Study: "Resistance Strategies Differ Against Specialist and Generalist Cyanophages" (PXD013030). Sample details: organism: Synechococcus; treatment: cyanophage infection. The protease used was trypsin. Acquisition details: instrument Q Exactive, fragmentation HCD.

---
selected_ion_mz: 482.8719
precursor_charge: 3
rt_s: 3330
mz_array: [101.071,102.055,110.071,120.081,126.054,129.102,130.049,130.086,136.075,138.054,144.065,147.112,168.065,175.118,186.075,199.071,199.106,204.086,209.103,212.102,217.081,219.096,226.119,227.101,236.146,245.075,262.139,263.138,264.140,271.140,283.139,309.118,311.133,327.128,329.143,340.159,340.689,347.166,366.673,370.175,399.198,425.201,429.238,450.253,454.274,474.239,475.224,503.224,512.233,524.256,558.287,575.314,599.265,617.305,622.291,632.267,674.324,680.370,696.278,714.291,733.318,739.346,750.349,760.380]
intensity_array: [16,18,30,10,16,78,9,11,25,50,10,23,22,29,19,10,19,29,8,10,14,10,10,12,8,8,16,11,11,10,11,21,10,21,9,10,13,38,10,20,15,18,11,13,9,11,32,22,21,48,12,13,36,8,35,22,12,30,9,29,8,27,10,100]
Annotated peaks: 101.07 [immonium Q]; 102.06 [immonium E]; 120.08 [b2-18^2]; 129.10 [y1-18]; 130.09 [y1-17]; 136.08 [immonium Y]; 147.11 [y1]; 262.14 [y2]; 425.20 [y3]; 503.22 [b4]; 512.23 [y4]; 599.27 [y5]; 632.27 [b5]; 696.28 [y6-18]; 714.29 [y6]; 733.32 [b6]
ID: KQMDETDSSYDK
Estimated probability: 99%
Modifications: none
Precursor error: -2.9 ppm
Bond coverage: 8 of 11
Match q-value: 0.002
Precursor neutral mass: 1445.594 Da
Order not shown by the fragments: K1-D4